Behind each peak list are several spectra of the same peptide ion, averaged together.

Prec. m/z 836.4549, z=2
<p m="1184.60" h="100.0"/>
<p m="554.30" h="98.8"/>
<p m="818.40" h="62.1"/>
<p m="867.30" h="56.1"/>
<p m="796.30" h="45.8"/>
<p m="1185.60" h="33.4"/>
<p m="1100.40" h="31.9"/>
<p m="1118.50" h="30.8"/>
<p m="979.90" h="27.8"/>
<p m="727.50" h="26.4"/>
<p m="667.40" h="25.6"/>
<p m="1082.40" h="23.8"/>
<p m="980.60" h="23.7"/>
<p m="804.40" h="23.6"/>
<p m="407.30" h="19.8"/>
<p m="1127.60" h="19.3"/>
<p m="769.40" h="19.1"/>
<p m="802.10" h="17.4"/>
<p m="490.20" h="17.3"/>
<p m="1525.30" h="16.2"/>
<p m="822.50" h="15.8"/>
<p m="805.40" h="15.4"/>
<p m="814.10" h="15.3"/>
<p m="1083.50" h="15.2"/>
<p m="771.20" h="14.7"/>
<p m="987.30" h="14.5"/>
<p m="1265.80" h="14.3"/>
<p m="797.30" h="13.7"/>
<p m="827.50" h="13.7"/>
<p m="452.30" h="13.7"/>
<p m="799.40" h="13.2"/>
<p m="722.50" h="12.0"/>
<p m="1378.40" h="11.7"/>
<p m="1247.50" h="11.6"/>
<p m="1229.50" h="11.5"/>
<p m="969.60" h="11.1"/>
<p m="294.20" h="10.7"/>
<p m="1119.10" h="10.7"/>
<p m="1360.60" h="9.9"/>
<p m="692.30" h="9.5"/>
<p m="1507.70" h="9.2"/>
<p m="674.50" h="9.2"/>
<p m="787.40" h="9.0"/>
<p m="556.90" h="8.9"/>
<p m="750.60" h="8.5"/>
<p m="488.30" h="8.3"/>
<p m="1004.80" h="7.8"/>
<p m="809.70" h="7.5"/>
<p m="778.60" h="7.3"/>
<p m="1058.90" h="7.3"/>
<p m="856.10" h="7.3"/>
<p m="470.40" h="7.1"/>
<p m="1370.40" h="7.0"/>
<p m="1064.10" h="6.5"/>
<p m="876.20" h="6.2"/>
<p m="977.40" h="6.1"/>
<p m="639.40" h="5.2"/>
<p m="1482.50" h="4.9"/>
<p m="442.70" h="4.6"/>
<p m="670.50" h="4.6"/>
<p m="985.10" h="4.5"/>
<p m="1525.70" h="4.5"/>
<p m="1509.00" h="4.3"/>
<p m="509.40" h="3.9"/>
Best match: ISTSVGFLAELFLM[+15.9949]K
Conf.: near certain
Other possibilities: none in contention
Calculated mass: 1670.8953 Da
Bond coverage: 10 of 14
Order not shown by the fragments: I1-V5
Interpreted peaks:
y2: 294.20
y3: 407.30
b5-18: 470.40
b5: 488.30
y4: 554.30
y5: 667.40
b7: 692.30
y13-18^2: 727.50
b8-18: 787.40
y6: 796.30
y6+i: 797.30
precursor-18^2: 827.50
y7: 867.30
b9: 876.20
a10: 977.40
y8: 980.60
b11: 1118.50
y9: 1127.60
y10: 1184.60
y10+i: 1185.60
b12-18: 1247.50
b12 or y11-18: 1265.80
b13-18: 1360.60
b14-18: 1507.70
b14: 1525.70

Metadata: The analysed material came from Schizosaccharomyces pombe. The method of fragmentation was CID. Fragment tolerance: 0.5 m/z.